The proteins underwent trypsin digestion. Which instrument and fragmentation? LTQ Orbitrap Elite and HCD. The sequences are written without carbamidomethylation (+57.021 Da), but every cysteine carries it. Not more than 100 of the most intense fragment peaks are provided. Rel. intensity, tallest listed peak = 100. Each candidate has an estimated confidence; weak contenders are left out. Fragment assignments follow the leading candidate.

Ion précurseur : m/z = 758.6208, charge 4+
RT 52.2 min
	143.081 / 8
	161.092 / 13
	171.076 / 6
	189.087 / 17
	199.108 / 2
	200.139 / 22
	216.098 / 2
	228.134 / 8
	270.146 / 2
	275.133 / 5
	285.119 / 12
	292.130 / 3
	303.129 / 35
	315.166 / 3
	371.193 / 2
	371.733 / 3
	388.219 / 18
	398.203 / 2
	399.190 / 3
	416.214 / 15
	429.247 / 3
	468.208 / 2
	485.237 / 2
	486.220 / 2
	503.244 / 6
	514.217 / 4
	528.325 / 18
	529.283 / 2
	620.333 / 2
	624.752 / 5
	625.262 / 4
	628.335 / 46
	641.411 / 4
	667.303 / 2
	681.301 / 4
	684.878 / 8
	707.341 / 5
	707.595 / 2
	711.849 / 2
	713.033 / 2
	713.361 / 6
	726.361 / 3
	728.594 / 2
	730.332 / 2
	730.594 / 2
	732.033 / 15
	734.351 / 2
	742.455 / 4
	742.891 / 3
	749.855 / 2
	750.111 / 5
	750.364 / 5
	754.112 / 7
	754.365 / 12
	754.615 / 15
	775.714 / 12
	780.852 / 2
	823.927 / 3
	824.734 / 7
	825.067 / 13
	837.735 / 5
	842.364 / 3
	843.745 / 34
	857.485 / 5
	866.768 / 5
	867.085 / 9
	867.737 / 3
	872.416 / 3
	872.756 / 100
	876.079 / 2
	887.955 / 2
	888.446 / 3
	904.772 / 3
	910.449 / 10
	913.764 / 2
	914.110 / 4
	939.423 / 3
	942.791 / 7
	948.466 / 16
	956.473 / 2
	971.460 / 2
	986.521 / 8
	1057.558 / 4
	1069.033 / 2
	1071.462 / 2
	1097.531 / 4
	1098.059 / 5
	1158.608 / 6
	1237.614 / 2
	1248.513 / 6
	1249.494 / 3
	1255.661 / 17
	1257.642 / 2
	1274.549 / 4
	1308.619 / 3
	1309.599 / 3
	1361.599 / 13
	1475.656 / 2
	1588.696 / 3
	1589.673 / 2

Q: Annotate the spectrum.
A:
528.325  y4
641.411  y5 +L
742.455  y6 +T
371.733  y6 2+
857.485  y7 +D
429.247  y7 2+
986.521  y8 +E
1057.558  y9 +A
529.283  y9 2+
1158.608  y10 +T
1255.661  y11 +P
628.335  y11 2+
684.878  y12 2+ +I
823.927  y14 2+ +YD
887.955  y15 2+ +Q
956.473  y16 2+ +H
1069.033  y18 2+ +PQ
713.033  y18 3+
1097.531  y19 2+ +G
732.033  y19 3+
775.714  y20 3+ +M
824.734  y21 3+ +F
843.745  y22 3+ +G
1308.619  y23 2+ +S
872.756  y23 3+
910.449  y24 3+ +I
948.466  y25 3+ +N
189.087  b2 +ST
303.129  b3 +N
416.214  b4 +I
503.244  b5 +S
707.341  b7 +GF
171.076  b2-H2O
285.119  b3-H2O
398.203  b4-H2O
399.190  b4-NH3
485.237  b5-H2O
486.220  b5-NH3
161.092  a2
275.133  a3
388.219  a4
754.112  p-H2O 4+
754.365  p-NH3 4+
199.108  int PT
200.139  int NI-CO
216.098  int TN
228.134  int NI
270.146  int PTA
292.130  int QY
315.166  int NIS
514.217  int PTAED
754.615  p-NH3 4+ M+1
825.067  y21 3+ M+1

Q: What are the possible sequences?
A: STNISGFMGPQHQYDIPTAEDTLPQKR, probability 99%

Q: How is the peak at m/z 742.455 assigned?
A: What appears at m/z 742.455 is y6, namely the last 6 residues (TLPQKR), charge 1+.

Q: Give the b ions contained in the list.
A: b2, b3, b4, b5 and b7.

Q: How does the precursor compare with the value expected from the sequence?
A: Calc. m/z 758.6199, error +1.2 ppm.